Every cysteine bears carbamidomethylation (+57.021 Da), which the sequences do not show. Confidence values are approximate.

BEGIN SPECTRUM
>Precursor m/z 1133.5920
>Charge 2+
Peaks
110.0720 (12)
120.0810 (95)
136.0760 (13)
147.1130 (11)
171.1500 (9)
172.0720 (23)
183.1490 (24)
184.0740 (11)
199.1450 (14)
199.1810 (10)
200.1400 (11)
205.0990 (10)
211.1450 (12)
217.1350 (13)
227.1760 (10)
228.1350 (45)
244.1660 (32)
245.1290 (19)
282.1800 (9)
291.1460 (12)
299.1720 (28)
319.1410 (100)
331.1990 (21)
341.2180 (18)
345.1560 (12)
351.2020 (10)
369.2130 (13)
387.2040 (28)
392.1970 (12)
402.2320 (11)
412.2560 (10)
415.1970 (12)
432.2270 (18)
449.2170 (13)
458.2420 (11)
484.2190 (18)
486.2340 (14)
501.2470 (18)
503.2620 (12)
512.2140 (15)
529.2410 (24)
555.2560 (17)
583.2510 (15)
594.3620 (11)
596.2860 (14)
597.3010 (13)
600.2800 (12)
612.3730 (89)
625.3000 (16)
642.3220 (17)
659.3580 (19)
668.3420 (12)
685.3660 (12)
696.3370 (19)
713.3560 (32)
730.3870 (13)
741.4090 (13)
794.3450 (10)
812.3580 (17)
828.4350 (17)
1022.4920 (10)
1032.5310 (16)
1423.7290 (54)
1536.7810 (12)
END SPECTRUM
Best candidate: NGFINLALPFFGFSEPIASPK
How sure: good
Could also be: none found
Modified residues: none
Molecular formula: C110H160N24O28
Theoretical neutral mass: 2265.1834 Da
Share of listed intensity explained: 71%
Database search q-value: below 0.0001
Order not fixed by the main ion series: N1-G2, N5-L6, P9-F11, G12-F13, P16-I17
Annotation: 319.14 [b3] | 120.08 [immonium F] | 612.37 [y6] | 1423.73 [y13] | 228.14 [IN internal] | 713.36 [b7-NH3] | 244.17 [y2] | 299.17 [NLA internal] | 529.24 [b5-NH3] | 183.15 [LP-CO internal] | 172.07 [b2] | 331.20 [y3] | 245.13 [PF internal] | 659.36 [b6] | 432.23 [b4] | 341.22 [INL internal] | 828.44 [y8] | 642.32 [b6-NH3] | 1032.53 [y10] | 596.29 [PFFGF internal] | 741.41 [y7] | 730.39 [b7] | 217.14 [PF-CO internal] | 369.21 [PIAS internal] | 449.22 [PFFG internal] | 392.20 [PFF internal] | 211.15 [LP internal] | 291.15 [a3] | 1536.78 [y14] | 415.20 [b4-NH3] | 200.14 [IN-CO internal] | 147.11 [y1] | 402.23 [y4] | 594.36 [y6-H2O] | 205.10 [GF internal] | 412.26 [INLA internal] | 282.18 [ALP internal]

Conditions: Sample organism: Neurospora crassa. The sample: strain: FGSC 2489; genotype: wild type; medium: Vogel's salts, pre-grown on 2% sucrose; treatment: cellobiose; dose: 0.5%; time: 2 minute. Peptides were generated by digestion with trypsin. The experiment used Q Exactive as its mass spectrometer.